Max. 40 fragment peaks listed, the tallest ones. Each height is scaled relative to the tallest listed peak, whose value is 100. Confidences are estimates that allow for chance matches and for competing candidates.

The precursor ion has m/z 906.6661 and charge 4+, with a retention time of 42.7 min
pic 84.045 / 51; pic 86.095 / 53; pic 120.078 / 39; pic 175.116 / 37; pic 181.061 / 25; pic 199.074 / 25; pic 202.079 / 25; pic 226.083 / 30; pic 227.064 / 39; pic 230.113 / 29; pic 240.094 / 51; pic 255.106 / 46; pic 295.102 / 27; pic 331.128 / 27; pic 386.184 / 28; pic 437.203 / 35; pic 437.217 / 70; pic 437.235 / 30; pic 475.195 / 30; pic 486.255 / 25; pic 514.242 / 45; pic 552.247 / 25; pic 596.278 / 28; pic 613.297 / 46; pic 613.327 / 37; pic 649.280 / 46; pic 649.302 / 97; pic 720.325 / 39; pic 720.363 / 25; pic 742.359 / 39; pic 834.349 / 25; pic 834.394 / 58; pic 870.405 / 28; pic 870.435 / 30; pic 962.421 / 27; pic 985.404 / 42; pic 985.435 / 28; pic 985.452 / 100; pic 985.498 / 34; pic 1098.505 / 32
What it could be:
1. DRNQVEQDLQQSNIQDGFSQDNTQNAPDFDR selected as M+1 (fairly high)
Mods: none | Chemical formula: C147H224N48O60 | Monoisotopic mass: 3621.5952 Da | Explained intensity: 52% | Backbone bonds with an ion: 13 of 30 | Observed mass: 3622.635 Da (M+1 peak) | Residues whose order the peaks leave open: D1-N3, Q10-T23, Q24-N25, F29-D30
Assignments:
84.045  imm E-H2O
86.095  imm L/I
120.078  imm F
175.116  y1+
230.113  TQ internal
255.106  b2-NH3+
331.128  SQD internal
386.184  b3+
437.217  y3+
514.242  b4+
552.247  y4+
596.278  b5-NH3+
613.297  b5+
649.302  y5+
720.325  y6+
742.359  b6+
870.405  b7+
962.421  y8+
985.435  b8+
1098.505  b9+

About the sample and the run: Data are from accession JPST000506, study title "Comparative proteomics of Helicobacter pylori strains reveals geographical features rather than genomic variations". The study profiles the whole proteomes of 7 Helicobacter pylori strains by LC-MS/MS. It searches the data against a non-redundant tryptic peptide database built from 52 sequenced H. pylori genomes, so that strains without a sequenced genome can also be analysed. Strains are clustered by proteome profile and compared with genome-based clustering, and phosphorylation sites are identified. Peptides were generated by digestion with trypsin.